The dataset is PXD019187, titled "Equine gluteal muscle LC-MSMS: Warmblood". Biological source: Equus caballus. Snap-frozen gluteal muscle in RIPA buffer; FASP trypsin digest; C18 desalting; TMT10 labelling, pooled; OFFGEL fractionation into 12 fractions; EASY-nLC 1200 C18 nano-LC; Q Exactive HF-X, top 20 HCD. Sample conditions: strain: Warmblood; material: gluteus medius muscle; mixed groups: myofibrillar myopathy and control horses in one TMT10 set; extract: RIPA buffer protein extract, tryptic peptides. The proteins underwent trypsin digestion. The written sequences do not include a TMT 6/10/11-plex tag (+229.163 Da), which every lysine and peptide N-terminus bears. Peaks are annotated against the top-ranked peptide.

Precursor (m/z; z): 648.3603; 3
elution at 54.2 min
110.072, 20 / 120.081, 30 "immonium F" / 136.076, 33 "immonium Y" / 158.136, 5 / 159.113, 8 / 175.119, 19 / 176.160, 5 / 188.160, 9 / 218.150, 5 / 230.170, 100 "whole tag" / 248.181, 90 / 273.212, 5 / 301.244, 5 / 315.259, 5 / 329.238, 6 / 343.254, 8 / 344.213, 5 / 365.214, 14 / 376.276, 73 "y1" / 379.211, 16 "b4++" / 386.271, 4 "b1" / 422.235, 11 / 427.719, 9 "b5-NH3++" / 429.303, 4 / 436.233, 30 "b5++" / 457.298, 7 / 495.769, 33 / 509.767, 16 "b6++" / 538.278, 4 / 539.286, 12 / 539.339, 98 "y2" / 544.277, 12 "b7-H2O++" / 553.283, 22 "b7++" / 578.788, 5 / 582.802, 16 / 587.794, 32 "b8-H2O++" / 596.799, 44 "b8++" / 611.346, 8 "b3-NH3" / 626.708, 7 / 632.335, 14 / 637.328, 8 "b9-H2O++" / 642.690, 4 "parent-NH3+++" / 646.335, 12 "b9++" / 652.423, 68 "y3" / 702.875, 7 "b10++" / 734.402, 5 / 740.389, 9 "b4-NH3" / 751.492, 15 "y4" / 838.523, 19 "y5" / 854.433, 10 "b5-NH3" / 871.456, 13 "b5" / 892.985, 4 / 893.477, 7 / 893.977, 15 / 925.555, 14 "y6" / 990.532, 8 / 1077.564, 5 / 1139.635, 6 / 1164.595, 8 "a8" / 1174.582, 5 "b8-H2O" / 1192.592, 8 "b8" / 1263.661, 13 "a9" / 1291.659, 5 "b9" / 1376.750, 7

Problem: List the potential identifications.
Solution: RNQENFSSVLYK (99%)

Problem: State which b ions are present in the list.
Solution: b1, b4, b5, b6, b7, b8, b9 and b10.

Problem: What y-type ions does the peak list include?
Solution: y1, y2, y3, y4, y5 and y6.

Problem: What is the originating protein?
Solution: Nebulin (NEB, F6U1P4), residues 7449 to 7460.